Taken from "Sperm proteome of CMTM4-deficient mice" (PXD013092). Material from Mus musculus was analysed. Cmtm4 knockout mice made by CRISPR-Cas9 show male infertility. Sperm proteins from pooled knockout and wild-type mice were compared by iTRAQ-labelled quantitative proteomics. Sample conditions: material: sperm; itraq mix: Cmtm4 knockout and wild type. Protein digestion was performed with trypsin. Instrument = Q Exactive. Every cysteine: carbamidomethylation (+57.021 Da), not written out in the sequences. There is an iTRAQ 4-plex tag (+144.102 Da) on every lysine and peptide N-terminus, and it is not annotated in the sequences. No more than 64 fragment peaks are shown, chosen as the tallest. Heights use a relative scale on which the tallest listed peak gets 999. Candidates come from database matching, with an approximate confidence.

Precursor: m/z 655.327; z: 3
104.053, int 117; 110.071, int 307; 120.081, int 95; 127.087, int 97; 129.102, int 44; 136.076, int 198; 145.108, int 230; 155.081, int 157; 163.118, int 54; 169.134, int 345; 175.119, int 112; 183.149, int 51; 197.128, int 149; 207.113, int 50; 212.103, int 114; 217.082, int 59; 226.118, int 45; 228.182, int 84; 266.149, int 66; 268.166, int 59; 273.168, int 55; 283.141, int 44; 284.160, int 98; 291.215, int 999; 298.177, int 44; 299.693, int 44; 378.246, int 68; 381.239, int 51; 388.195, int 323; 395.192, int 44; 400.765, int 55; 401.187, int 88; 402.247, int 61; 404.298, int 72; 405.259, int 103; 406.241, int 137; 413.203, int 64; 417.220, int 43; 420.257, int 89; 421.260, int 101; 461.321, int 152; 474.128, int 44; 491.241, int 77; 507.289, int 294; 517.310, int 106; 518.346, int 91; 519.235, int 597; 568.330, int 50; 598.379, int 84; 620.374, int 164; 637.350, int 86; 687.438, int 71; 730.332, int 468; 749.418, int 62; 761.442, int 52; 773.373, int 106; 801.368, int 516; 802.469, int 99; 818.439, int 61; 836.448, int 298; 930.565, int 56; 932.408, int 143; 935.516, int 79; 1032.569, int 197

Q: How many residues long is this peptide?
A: Length: 15 residues.

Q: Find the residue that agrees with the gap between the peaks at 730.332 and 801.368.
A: The interval measures 71.036 and matches alanine (A), residue mass 71.037.

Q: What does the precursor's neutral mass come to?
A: (m/z − 1.00728) × 3 = 1962.959 Da.

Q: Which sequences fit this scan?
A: QDMPNAMPVSELTDK
Est. probability: 99%

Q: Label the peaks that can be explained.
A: immonium M (104.053), tag ion (145.108), int PV-CO (169.134), int PV (197.128), int PN (212.103), int SE (217.082), int PVS-H2O (266.149), b1 (273.168), int PNA (283.141), int PVS (284.160), y1 (291.215), b2 (388.195), y2 (406.241), int PVSE (413.203), a3 (491.241), y3 (507.289), b3 (519.235), y4 (620.374), b5 (730.332), y5 (749.418), a6 (773.373), b6 (801.368), y6-H2O (818.439), y6 (836.448), b7 (932.408), y7 (935.516), y8 (1032.569)

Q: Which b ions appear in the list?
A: b1, b2, b3, b5, b6 and b7.

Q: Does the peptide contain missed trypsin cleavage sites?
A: The peptide contains none.

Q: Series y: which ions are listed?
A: y1, y2, y3, y4, y5, y6, y7 and y8.

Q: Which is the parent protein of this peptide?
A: ADP-ribosylation factor 5 (Arf5, P84084), residues 128 to 142.